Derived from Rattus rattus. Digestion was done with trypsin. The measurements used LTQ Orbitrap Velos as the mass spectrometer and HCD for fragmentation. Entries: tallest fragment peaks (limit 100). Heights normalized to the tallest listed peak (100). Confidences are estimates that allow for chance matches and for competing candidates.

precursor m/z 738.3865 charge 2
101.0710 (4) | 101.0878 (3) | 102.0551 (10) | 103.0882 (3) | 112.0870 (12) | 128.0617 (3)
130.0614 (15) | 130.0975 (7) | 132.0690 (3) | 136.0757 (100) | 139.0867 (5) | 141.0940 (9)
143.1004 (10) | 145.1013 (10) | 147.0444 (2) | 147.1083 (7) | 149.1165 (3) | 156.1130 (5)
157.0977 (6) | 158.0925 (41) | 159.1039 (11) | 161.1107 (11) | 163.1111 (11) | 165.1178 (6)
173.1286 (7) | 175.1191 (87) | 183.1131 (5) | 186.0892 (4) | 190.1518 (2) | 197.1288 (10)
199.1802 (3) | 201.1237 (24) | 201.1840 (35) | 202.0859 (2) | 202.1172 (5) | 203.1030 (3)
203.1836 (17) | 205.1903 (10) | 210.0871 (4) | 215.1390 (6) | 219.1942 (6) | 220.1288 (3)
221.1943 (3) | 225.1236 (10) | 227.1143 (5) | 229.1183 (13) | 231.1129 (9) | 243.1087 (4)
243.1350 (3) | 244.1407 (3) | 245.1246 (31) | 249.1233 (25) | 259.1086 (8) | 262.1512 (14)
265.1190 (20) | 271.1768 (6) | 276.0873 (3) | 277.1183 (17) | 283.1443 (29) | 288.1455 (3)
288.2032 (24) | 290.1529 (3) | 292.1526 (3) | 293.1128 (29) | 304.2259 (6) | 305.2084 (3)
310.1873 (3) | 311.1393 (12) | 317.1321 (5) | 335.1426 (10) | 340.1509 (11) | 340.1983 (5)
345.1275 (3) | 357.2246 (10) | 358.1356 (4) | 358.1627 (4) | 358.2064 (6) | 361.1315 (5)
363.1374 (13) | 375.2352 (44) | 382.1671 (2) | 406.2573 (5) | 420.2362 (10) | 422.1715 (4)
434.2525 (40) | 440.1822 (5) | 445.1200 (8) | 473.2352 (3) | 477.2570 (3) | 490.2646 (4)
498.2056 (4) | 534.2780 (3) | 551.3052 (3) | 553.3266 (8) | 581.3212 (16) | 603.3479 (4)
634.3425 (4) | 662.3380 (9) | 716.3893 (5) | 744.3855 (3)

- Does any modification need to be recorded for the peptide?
  Yes. The peptide carries the following: an iTRAQ 8-plex tag on the N-terminus.

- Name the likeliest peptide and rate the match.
  [+304.2054]-EFYELDLSR
How sure: very high, 99%

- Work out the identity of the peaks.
  imm(E) = 102.0551; imm(R-NH3) = 112.0870; imm(Y) = 136.0757; y1-NH3+ = 158.0925; y1+ = 175.1191; y2-H2O+ = 244.1407; y2-NH3+ = 245.1246; y2+ = 262.1512; tag ion = 305.2084; internal-ELD-H2O = 340.1509; y3-H2O+ = 357.2246; internal-ELD = 358.1627; y3-NH3+ = 358.2064; y3+ = 375.2352; a1+ = 406.2573; internal-FYE-H2O = 422.1715; b1+ = 434.2525; internal-FYE = 440.1822; y4-NH3+ = 473.2352; y4+ = 490.2646; a2+ = 553.3266; b2+ = 581.3212; y5+ = 603.3479; a3+ = 716.3893; b3+ = 744.3855

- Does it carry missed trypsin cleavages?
  Missed cleavages: none.